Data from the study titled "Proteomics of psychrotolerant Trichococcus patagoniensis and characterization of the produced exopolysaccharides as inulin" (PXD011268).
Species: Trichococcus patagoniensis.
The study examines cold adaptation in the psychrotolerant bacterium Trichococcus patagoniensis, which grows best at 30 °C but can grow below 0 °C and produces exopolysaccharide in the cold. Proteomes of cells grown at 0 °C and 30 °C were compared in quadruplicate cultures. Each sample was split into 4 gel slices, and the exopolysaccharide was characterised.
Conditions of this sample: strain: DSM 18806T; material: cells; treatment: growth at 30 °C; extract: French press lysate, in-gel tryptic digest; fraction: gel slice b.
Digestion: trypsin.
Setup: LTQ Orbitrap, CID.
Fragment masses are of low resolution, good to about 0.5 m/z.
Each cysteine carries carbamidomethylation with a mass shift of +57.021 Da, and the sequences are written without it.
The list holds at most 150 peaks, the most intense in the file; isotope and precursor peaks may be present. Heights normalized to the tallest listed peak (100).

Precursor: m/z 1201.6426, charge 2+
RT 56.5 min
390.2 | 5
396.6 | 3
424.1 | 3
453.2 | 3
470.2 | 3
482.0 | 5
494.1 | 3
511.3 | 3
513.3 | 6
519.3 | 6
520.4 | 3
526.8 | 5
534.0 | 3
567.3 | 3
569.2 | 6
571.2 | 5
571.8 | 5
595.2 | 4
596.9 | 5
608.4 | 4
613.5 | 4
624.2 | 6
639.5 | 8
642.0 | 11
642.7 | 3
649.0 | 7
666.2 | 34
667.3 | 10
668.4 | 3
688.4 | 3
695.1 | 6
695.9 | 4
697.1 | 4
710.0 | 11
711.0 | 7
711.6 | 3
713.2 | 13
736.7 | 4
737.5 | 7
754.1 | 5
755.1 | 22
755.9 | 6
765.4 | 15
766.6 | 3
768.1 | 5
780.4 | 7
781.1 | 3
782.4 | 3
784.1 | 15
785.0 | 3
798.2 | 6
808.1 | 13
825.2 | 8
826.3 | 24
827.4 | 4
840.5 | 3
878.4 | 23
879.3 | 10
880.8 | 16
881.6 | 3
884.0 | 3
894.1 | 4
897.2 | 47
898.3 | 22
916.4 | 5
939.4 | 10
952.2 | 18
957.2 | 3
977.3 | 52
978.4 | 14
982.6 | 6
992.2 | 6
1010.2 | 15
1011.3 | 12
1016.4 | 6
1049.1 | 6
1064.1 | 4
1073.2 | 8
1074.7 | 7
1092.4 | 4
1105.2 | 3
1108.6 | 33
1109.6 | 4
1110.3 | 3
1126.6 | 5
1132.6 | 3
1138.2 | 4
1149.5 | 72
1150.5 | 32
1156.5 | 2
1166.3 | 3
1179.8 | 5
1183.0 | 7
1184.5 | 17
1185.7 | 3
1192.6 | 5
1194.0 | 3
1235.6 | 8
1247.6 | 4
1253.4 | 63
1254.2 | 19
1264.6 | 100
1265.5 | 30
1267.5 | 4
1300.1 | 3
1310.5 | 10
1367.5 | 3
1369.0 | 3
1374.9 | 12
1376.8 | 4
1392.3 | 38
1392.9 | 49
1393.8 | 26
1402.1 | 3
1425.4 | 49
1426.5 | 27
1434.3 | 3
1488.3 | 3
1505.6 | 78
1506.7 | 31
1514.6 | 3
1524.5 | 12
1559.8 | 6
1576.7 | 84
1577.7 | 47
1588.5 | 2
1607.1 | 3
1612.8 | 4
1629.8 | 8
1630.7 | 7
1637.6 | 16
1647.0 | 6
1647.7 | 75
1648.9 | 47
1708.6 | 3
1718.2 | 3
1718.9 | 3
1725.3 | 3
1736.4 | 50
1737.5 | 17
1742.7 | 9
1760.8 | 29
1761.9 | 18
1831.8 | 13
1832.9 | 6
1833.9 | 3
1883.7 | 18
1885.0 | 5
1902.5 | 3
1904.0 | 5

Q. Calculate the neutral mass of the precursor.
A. It is 2401.271 Da, since (m/z − 1.00728) × 2 gives that value.

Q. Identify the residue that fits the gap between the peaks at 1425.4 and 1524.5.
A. Gap of 99.1 observed, consistent with residue mass 99.1 for valine (V).

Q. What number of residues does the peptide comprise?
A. It has 23 residues.

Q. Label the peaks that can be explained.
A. y3 at 390.2, y4 at 519.3, y5 at 666.2, y6 at 765.4, y7 at 878.4, y8 at 977.3, y9 at 1092.4, y10 at 1149.5, y11 at 1264.6, y12 at 1392.3, y13 at 1505.6, y14 at 1576.7, y15 at 1647.7, y16 at 1760.8, y16^2+ at 880.8, y17 at 1831.8, y18^2+ at 952.2, y20^2+ at 1073.2, y21^2+ at 1108.6, b6 at 571.2, b7 at 642.0, b8 at 755.1, b9 at 826.3, b10 at 897.2, b11 at 1010.2, b13 at 1253.4, b14 at 1310.5, b15 at 1425.4, b15^2+ at 713.2, b16 at 1524.5, b17 at 1637.6, b19 at 1883.7, y15-H2O at 1629.8, y16-H2O at 1742.7, b5-H2O at 482.0, b7-H2O at 624.2, b9-H2O at 808.1, b13-H2O at 1235.6, b18-H2O at 1718.9, a9 at 798.2, y4 isotope at 520.4, y5 isotope at 667.3, y6 isotope at 766.6, b9 isotope at 827.4, b10 isotope at 898.3, y8 isotope at 978.4, b11 isotope at 1011.3, y10 isotope at 1150.5, b13 isotope at 1254.2, y11 isotope at 1265.5, b15 isotope at 1426.5, y13 isotope at 1506.7, y14 isotope at 1577.7, y15 isotope at 1648.9, y16 isotope at 1761.9, y17 isotope at 1832.9

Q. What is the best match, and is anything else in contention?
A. GEALEAAIAALKDGDVLVFENTR (0.99)

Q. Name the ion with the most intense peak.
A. At m/z 1264.6 the ion is y11, which denotes the last 11 residues (DGDVLVFENTR), charge 1+.

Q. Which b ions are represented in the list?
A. b6, b7, b8, b9, b10, b11, b13, b14, b15, b16, b17 and b19.